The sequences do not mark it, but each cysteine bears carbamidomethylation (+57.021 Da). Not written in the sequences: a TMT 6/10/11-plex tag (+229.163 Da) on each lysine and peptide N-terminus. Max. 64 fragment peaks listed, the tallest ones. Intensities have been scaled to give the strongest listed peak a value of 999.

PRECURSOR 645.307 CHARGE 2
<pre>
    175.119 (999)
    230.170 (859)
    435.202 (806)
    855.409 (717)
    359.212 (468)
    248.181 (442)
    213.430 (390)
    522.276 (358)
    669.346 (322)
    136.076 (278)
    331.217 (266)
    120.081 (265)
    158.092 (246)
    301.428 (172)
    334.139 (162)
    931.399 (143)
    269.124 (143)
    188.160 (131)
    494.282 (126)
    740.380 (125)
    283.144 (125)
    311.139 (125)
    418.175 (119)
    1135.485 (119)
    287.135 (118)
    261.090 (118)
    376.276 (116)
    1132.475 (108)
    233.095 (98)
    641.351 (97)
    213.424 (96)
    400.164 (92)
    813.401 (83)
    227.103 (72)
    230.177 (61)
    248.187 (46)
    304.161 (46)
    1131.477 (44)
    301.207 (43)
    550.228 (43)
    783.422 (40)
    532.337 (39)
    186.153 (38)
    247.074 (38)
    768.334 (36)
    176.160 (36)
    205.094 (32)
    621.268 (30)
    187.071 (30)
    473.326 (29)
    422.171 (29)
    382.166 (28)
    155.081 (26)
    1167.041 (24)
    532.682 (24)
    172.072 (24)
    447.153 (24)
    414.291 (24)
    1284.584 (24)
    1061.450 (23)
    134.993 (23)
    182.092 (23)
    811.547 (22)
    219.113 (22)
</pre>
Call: EYFADMER
Reliability: high, 99%
Modifications: only the fixed ones
Chemical formula: C54[13C]4H85N12[15N]O18S
Monoisotopic mass: 1288.5961 Da
Intensity explained: 72%
Backbone bonds with an ion: 7 of 7
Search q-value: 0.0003
Species: Mus musculus
Stretches of unproven order: none
Peaks accounted for: 175.119 = y1+ | 230.170 = whole tag | 435.202 = y3+ | 855.409 = b5+ | 359.212 = b1+ | 522.276 = b2+ | 669.346 = b3+ | 136.076 = Imm-Y | 331.217 = a1+ | 120.081 = Imm-F | 158.092 = y1-NH3+ | 334.139 = FAD internal | 931.399 = y7+ | 494.282 = a2+ | 740.380 = b4+ | 311.139 = y5++ | 418.175 = y3-NH3+ | 287.135 = y2-NH3+ | 261.090 = ME internal | 233.095 = ME-CO internal | 641.351 = a3+ | 304.161 = y2+ | 550.228 = y4+ | 247.074 = DM internal | 768.334 = y6+ | 621.268 = y5+ | 187.071 = AD internal | 447.153 = ADME internal | 219.113 = FA internal

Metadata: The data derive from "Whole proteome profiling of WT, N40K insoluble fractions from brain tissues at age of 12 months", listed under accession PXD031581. The biological source of the sample is Mus musculus. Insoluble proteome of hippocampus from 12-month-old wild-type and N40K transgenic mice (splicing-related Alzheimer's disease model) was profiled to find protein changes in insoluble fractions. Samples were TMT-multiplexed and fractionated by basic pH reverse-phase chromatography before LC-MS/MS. The proteins had been digested by trypsin. Note that the data were acquired on Q Exactive HF with HCD fragmentation.